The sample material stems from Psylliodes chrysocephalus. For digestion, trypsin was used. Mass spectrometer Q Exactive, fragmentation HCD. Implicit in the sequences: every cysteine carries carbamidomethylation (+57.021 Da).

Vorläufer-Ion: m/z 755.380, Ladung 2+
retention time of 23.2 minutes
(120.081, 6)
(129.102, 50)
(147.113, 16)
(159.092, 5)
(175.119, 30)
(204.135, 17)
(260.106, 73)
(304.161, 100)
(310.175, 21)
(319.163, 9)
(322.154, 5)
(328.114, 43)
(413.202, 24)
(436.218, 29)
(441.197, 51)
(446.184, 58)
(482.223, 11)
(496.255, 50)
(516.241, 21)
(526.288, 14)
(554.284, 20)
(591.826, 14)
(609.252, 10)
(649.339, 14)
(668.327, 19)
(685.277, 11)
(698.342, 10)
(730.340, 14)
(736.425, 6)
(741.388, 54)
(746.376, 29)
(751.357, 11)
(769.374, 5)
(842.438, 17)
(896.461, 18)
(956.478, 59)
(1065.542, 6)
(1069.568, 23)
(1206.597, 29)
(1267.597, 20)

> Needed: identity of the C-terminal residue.
Arginine (R).

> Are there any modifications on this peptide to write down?
The answer is no.

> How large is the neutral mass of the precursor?
Computed: 1508.745 Da. Method: (m/z − 1.00728) × 2.

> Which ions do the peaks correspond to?
mz,ion
175.119,y1
304.161,y2
516.241,y4
741.388,y6
842.438,y7
956.478,y8
1069.568,y9
591.826,y10++
649.339,y11++
328.114,b3
441.197,b4
554.284,b5
668.327,b6
769.374,b7
1206.597,b11
698.342,y12-NH3++
751.357,b7-H2O
413.202,a4
526.288,a5
746.376,prec-H2O++

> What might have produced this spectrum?
PDDLINTPKPDER
Reliability: 99%

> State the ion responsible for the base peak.
m/z: 304.161 | Ion: y2 | Description: the last 2 residues (ER), charge 1+